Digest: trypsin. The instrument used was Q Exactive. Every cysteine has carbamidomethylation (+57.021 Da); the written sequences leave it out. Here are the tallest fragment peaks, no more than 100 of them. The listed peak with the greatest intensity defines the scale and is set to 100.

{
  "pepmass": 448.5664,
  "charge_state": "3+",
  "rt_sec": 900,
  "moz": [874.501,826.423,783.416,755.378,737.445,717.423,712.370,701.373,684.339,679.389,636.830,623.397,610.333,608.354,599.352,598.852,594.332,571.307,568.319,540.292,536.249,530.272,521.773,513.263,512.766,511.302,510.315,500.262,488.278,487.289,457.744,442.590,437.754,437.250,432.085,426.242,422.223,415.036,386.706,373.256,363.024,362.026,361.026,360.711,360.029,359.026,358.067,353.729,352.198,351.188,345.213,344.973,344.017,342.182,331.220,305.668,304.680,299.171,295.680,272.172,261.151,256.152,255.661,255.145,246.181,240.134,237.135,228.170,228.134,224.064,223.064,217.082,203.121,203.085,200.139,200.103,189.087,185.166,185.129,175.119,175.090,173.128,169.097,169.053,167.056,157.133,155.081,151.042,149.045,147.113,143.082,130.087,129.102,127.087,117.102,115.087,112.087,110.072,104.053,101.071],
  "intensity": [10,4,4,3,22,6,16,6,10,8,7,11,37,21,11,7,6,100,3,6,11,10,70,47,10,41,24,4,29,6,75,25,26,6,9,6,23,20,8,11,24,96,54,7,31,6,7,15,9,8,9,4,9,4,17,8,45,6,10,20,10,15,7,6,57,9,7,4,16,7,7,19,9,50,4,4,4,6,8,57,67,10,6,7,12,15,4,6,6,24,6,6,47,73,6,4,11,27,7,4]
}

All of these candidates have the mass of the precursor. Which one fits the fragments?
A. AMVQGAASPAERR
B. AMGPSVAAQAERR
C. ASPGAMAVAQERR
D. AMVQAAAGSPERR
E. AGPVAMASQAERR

Answer: D

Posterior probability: 0.99
Identified fragments:
y_1 175.119
y_2 331.220
y_6 701.373
y_6 2+ 351.188
y_7 2+ 386.706
y_8 2+ 422.223
y_9 2+ 457.744
y_10 2+ 521.773
y_11 2+ 571.307
y_12 2+ 636.830
b_2 203.085
y_4-NH3 540.292
y_6-NH3 684.339
y_6-H2O 2+ 342.182
y_7-NH3 755.378
y_8-NH3 826.423
y_10-H2O 2+ 512.766
y_10-NH3 2+ 513.263
a_2 175.090
int. AAG 200.103
int. VQA 299.171
immonium Q 101.071
immonium M 104.053
immonium R-NH3 112.087